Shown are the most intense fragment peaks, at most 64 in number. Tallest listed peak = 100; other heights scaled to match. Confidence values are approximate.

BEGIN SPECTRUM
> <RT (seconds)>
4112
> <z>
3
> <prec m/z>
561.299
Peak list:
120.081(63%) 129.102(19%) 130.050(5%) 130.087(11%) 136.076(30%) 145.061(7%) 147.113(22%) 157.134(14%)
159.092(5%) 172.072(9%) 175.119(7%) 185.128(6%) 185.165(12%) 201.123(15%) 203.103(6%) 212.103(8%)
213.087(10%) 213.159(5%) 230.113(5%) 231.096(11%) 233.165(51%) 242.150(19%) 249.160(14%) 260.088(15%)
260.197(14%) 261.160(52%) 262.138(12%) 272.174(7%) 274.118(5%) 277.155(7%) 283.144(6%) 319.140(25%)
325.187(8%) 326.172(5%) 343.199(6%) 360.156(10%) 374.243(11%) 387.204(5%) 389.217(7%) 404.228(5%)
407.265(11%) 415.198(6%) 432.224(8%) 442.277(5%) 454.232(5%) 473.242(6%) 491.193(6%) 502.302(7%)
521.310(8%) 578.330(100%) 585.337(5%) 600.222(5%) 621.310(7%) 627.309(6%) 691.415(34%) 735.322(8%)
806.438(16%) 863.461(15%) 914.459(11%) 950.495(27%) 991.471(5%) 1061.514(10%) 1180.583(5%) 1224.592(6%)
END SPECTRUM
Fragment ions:
  147.11 y1
  260.20 y2
  407.27 y3
  521.31 y4
  578.33 y5
  691.42 y6
  806.44 y7
  863.46 y8
  950.50 y9
  1180.58 y11
  261.16 b2
  374.24 b3
  502.30 b4
  991.47 b9
  129.10 y1-H2O
  130.09 y1-NH3
  585.34 b5-H2O
  233.17 a2
  145.06 internal SG
  172.07 internal GN
  203.10 internal TE-CO
  212.10 internal QT-H2O
  213.09 internal TE-H2O
  230.11 internal QT
  231.10 internal TE
  242.15 internal IQ
  260.09 internal SGD
  319.14 internal GNF
  325.19 internal IQT-H2O
  343.20 internal IQT
  389.22 internal FIQ
  432.22 internal IGNF
  120.08 imm(F)
Putative peptide: LFIQTESGDIGNFLK
P(correct): 99%
Modifications: none; Elemental formula: C77H120N18O24; Explained intensity: 71%; Backbone bonds with an ion: 12 of 14; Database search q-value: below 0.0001; Order not fixed by the main ion series: L1-F2, T5-E6

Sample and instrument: The biological material was derived from Maribacter sp. MAR_2009_72. Conditions of this sample: strain: MAR_2009_72 (DSM 29384); material: cells; medium: HaHa_100V with 0.3 g/L casamino acids; treatment: galactose; dose: 2 g/L; time: harvest at OD600 0.25. Protein digestion was performed with trypsin. Setup: Q Exactive HF, HCD.